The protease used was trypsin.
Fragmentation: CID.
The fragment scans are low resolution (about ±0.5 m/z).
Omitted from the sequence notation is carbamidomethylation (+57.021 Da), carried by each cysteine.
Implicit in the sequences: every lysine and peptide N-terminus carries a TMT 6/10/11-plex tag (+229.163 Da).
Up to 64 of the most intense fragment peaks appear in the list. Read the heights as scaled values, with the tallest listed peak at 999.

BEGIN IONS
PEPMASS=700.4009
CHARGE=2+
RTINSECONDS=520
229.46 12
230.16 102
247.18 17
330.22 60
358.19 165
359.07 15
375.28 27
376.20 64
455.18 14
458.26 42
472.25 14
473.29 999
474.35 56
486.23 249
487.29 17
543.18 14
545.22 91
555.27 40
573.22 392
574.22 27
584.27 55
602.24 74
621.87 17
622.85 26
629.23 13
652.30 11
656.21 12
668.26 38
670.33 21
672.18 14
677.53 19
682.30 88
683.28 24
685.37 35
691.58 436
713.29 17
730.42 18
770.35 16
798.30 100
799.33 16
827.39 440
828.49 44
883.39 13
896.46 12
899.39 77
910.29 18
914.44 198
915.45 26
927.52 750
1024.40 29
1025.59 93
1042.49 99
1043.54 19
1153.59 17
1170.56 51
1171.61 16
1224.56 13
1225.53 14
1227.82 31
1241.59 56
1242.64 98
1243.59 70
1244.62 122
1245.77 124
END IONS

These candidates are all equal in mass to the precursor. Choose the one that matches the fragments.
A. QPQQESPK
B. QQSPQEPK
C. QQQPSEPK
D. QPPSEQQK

B = QQSPQEPK.

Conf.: very strong
Interpreted peaks:
m/z 376.20: y1
m/z 473.29: y2
m/z 602.24: y3
m/z 827.39: y5
m/z 914.44: y6
m/z 1042.49: y7
m/z 358.19: b1
m/z 486.23: b2
m/z 573.22: b3
m/z 670.33: b4
m/z 798.30: b5
m/z 927.52: b6
m/z 584.27: y3-18
m/z 555.27: b3-18
m/z 330.22: a1
m/z 458.26: a2
m/z 545.22: a3
m/z 899.39: a6
m/z 691.58: precursor-18^2+
m/z 359.07: b1 13C
m/z 474.35: y2 13C
m/z 487.29: b2 13C
m/z 574.22: b3 13C
m/z 799.33: b5 13C
m/z 828.49: y5 13C
m/z 915.45: y6 13C
m/z 1043.54: y7 13C